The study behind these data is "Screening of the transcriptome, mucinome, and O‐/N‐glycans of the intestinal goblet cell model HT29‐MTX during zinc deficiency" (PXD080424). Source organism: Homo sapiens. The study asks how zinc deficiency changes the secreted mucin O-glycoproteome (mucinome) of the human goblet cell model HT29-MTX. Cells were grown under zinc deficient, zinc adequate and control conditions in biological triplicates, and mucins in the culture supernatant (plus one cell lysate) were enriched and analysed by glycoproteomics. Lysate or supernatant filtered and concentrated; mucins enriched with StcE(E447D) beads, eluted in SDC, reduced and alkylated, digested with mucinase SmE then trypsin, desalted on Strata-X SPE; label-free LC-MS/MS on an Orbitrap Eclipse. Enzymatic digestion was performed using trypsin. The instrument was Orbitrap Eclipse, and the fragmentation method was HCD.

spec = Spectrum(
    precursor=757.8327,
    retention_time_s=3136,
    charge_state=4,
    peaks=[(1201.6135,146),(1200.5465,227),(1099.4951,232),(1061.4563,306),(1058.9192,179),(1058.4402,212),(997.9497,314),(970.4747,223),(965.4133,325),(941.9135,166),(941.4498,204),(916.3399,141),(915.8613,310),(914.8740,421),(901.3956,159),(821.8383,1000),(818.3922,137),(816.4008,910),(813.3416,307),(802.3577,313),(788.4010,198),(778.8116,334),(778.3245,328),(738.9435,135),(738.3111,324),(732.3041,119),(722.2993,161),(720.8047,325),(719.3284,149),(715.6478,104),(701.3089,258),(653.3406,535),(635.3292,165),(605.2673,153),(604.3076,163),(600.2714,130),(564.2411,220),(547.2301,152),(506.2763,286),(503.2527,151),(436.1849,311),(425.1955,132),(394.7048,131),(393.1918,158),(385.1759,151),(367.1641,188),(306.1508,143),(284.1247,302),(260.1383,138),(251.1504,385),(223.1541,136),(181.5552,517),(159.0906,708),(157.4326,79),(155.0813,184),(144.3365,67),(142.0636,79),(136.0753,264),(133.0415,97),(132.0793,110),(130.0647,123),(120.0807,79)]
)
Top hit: SPAHLFYPGETWSDAGNHC(cam)VTHQC(cam)EK (near certain, 99%)
Elemental formula: C131H186N38O42S2
Calculated mass: 3027.3028 Da
Mass error: -0.4 ppm
Matched intensity: 60%
Bond coverage: 16 of 25
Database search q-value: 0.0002
Protein's organism: Homo sapiens
Residues whose order the peaks leave open: S1-H4, A15-H18, C19-V20, C24-K26
Interpreted peaks: y3 436.1849 | y4 564.2411 | y5 701.3089 | y6 802.3577 | y8 1061.4563 | y12(2+) 720.8047 | y13(2+) 778.3245 | y14(2+) 821.8383 | y15(2+) 914.8740 | y16(2+) 965.4133 | y18(2+) 1058.4402 | y19(3+) 738.3111 | b4 393.1918 | b5 506.2763 | b6 653.3406 | b7 816.4008 | b9 970.4747 | b11 1200.5465 | b6-H2O 635.3292 | int PG 155.0813 | int HL-CO 223.1541 | int HL 251.1504 | int PGE 284.1247 | imm F 120.0807 | imm C(cam) 133.0415 | imm Y 136.0753 | imm W 159.0906